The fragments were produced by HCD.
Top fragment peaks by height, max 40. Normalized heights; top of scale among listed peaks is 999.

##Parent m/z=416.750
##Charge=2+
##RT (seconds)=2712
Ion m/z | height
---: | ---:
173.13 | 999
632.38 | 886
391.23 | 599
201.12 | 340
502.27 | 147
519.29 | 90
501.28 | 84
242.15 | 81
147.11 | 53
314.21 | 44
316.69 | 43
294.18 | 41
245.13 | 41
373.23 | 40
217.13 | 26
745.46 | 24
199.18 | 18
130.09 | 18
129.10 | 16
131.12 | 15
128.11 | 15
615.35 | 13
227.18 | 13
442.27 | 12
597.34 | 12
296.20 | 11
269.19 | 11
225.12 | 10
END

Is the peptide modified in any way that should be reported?
Nope.

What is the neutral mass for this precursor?
Neutral mass: 831.485 Da; formula: (m/z − 1.00728) × 2.

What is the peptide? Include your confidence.
SLLQPFK - 0.99

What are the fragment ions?
129.10: y1-H2O, 130.09: y1-NH3, 147.11: y1, 173.13: a2, 199.18: LL-CO internal, 201.12: b2, 217.13: PF-CO internal, 227.18: LL internal, 242.15: LQ internal, 245.13: PF internal, 294.18: y2, 296.20: b3-H2O, 314.21: b3, 316.69: y5^2+, 391.23: y3, 442.27: b4, 501.28: y4-H2O, 502.27: y4-NH3, 519.29: y4, 615.35: y5-NH3, 632.38: y5, 745.46: y6

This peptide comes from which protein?
NAD kinase (NADK, O95544), residues 117 to 123.

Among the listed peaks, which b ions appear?
b2, b3 and b4.

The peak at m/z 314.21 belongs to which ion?
Ion b3 is the peak at m/z 314.21: the first 3 residues (SLL), charge 1+.

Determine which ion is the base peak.
That's a2 at m/z 173.13, in other words the first 2 residues (SL), charge 1+, minus CO.